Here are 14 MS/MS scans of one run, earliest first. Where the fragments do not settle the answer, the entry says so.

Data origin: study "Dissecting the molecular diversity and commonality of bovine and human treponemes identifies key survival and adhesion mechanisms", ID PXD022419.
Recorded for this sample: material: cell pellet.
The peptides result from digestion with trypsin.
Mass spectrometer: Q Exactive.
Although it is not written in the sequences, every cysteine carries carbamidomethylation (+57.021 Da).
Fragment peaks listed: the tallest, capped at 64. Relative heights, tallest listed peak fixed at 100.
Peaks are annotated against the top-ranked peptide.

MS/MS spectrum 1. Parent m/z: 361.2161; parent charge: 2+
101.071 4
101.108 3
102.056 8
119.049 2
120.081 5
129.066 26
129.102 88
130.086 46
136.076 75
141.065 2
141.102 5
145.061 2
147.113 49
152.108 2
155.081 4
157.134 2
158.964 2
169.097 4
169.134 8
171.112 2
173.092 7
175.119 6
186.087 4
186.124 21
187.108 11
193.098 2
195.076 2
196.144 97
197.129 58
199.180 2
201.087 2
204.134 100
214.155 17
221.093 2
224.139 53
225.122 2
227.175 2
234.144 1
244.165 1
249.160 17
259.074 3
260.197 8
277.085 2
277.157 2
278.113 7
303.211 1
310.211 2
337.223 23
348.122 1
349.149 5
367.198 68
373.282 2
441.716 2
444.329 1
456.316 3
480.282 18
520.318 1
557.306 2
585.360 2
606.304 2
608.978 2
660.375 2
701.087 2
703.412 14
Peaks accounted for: -
Peptide candidates: no confident match

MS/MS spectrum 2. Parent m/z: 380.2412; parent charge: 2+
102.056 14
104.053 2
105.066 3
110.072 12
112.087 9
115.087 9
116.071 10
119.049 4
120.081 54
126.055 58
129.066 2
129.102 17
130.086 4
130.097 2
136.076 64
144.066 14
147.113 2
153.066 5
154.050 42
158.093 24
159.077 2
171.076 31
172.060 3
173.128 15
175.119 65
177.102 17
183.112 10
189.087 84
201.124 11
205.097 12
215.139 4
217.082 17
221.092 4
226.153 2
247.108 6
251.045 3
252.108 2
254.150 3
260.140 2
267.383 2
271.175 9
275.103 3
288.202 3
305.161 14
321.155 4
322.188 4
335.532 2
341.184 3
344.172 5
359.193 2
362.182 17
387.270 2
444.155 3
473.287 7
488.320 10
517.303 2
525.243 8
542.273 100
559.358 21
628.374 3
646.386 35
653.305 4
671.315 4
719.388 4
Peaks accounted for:
175.119	y1
288.202	y2
387.270	y3
488.320	y4
559.358	y5
646.386	y6
201.124	b2
158.093	y1-NH3
271.175	y2-NH3
628.374	y6-H2O
183.112	b2-H2O
254.150	b3-H2O
173.128	a2
359.193	internal-SATV
112.087	immonium R-NH3
Peptide candidates:
  LSATVIR, 98%

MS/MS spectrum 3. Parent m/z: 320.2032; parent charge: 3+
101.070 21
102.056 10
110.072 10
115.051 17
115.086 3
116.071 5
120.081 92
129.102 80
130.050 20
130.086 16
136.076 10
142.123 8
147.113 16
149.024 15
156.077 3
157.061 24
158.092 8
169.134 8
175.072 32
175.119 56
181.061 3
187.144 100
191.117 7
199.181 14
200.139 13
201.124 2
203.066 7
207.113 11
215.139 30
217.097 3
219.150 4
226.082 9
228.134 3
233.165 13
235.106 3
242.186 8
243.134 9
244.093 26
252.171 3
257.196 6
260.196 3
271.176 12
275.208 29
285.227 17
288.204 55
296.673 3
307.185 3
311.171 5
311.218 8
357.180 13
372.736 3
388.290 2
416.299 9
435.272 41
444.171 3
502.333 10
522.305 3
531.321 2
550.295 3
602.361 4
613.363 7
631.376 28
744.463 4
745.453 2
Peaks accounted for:
147.113	y1
275.208	y2
388.290	y3
502.333	y4
631.376	y5
744.463	y6
372.736	y6 2+
215.139	b2
129.102	y1-H2O
130.086	y1-NH3
257.196	y2-H2O
613.363	y5-H2O
307.185	y5-H2O 2+
187.144	a2
357.180	internal-LEN
102.056	immonium E
Peptide candidates:
  TLLENIKK, 98%

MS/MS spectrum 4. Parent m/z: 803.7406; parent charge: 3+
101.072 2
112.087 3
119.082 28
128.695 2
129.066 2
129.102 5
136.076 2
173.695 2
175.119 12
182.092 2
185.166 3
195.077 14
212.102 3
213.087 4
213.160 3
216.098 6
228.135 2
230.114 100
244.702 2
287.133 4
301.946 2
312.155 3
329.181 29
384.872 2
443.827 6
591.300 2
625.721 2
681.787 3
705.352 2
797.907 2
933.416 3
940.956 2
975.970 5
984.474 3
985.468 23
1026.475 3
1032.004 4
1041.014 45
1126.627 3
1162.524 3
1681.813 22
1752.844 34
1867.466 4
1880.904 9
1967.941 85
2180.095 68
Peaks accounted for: -
Peptide candidates: no peptide assigned

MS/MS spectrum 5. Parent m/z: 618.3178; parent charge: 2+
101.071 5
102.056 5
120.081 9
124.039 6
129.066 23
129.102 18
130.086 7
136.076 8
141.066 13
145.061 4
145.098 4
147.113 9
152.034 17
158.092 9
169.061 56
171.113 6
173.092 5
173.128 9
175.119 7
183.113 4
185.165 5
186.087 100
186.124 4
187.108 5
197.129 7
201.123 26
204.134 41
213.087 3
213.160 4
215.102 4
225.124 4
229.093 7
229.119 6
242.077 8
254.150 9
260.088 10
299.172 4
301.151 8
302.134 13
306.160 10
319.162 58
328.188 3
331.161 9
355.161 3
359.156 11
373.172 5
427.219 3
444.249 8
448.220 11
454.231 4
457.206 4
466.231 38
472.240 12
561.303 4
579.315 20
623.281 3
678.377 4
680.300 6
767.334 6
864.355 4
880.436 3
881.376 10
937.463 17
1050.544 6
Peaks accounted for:
147.113	y1
204.134	y2
319.162	y3
129.102	y1-H2O
130.086	y1-NH3
186.124	y2-H2O
187.108	y2-NH3
301.151	y3-H2O
302.134	y3-NH3
373.172	y4-NH3
102.056	immonium E
120.081	immonium F
Peptide candidates:
  KEKPEFSADGK, 30%
  other, 70%
Probably co-isolated: DINNITAEVNSGSTEMR, 3+, precursor 617.62. Ions: y1 175.119, b2 229.119, y2 306.160, b4 457.206, y5 623.281, y6 680.300, y7 767.334, y8 881.376

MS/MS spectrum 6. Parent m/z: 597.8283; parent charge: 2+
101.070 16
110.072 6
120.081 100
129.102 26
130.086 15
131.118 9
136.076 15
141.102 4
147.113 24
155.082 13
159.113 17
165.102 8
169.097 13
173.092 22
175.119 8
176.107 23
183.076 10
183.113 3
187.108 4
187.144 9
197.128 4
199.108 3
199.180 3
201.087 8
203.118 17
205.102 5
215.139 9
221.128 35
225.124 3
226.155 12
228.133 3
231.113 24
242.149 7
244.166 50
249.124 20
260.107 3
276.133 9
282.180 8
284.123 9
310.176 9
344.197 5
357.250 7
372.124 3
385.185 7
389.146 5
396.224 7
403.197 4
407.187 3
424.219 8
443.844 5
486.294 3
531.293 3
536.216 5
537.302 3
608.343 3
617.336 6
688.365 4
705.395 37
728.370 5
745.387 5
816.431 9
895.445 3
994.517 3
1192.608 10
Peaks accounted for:
147.113	y1
310.176	y2
424.219	y3
537.302	y4
608.343	y5
705.395	y6
249.124	b2
129.102	y1-H2O
130.086	y1-NH3
407.187	y3-NH3
688.365	y6-NH3
816.431	y7-NH3
231.113	b2-H2O
344.197	b3-H2O
221.128	a2
141.102	internal-PA-CO
169.097	internal-PA
187.144	internal-TL-CO
197.128	internal-TL-H2O
215.139	internal-TL
228.133	internal-LN
242.149	internal-LQ
282.180	internal-PAL
396.224	internal-PALN
101.070	immonium Q
120.081	immonium F
136.076	immonium Y
Peptide candidates:
  FTLQPALNYK, 98%
Probably co-isolated: EATFQMELPK, 2+, precursor 597.30. Ions: b2 201.087, y2 244.166, y3 357.250, y4 486.294, y5 617.336, y6 745.387

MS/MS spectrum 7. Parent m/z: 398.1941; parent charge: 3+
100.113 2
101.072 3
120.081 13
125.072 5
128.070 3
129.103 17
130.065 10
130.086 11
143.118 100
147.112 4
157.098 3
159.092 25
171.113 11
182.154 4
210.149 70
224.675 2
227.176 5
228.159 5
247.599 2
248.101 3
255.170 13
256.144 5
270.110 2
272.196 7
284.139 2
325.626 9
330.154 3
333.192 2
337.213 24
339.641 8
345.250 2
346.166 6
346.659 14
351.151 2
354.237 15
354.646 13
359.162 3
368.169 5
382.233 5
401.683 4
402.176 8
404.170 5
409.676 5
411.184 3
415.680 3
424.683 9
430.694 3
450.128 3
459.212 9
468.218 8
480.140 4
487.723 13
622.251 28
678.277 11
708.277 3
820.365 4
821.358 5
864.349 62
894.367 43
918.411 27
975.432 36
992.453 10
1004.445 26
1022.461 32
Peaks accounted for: -
Peptide candidates: unassigned

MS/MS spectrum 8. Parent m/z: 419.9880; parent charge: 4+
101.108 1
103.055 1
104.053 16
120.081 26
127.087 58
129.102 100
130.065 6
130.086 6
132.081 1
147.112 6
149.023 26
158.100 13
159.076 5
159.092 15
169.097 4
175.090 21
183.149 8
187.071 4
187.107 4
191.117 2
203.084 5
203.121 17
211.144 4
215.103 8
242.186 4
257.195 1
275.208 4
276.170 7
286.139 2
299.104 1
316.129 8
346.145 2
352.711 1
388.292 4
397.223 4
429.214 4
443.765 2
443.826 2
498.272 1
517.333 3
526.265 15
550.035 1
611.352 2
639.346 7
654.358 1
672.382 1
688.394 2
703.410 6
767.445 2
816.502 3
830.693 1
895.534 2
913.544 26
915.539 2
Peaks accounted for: -
Peptide candidates: no peptide assigned

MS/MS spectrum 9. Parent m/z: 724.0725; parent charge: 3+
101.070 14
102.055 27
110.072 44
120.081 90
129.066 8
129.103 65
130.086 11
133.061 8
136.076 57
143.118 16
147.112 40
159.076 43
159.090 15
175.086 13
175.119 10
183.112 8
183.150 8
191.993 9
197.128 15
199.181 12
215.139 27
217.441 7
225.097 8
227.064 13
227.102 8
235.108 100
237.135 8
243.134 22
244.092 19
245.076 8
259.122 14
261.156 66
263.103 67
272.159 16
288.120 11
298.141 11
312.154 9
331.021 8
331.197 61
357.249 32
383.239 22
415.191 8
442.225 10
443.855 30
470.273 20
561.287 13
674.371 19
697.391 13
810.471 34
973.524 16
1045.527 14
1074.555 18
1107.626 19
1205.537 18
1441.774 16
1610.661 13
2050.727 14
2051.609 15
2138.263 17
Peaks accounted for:
147.112	y1
261.156	y2
674.371	y5
129.103	y1-H2O
130.086	y1-NH3
102.055	immonium E
110.072	immonium H
136.076	immonium Y
Peptide candidates:
  TTLIRSISREEIPHLYNK, 55%
  other, 45%

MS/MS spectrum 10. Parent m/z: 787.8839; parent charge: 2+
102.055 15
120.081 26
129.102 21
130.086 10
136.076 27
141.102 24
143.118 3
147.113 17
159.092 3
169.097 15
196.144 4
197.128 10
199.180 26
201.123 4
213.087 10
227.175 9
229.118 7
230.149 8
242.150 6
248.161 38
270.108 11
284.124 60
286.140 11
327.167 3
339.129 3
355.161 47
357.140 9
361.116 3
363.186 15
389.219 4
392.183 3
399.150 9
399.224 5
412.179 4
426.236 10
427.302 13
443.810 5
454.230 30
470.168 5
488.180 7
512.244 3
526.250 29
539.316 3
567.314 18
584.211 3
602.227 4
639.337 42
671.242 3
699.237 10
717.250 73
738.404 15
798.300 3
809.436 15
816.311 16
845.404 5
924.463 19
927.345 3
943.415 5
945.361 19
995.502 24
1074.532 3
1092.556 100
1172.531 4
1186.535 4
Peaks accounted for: -
Peptide candidates: unassigned
Several fragments fit a peptide of similar m/z: LLPDGSMGGDVEVPADAVLYDTK, 3+, precursor 788.06. Ions: y1 147.113, b2 227.175, y2 248.161, y3 363.186, y4 526.250, y5 639.337, y6 738.404, y7 809.436, y8 924.463, b10 943.415, y9 995.502, y10 1092.556

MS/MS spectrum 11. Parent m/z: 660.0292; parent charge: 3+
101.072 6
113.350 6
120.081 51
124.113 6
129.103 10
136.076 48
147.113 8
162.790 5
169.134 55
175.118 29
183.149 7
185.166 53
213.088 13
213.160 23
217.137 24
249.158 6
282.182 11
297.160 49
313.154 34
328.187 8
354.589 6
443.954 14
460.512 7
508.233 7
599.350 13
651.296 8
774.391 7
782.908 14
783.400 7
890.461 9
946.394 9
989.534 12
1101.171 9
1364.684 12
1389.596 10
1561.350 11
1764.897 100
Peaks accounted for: -
Peptide candidates: unassigned

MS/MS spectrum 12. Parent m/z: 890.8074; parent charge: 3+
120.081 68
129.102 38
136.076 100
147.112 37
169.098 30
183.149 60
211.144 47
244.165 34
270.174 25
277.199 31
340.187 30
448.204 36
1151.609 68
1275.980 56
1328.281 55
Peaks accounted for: -
Peptide candidates: none found

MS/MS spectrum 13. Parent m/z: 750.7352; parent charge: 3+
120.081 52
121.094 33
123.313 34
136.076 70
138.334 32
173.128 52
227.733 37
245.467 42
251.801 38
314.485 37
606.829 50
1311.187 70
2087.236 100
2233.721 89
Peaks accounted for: -
Peptide candidates: none found

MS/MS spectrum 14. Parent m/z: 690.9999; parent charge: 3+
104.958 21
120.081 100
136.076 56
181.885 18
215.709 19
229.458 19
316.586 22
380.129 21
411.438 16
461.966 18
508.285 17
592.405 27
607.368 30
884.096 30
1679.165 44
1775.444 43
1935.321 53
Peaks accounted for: -
Peptide candidates: unidentified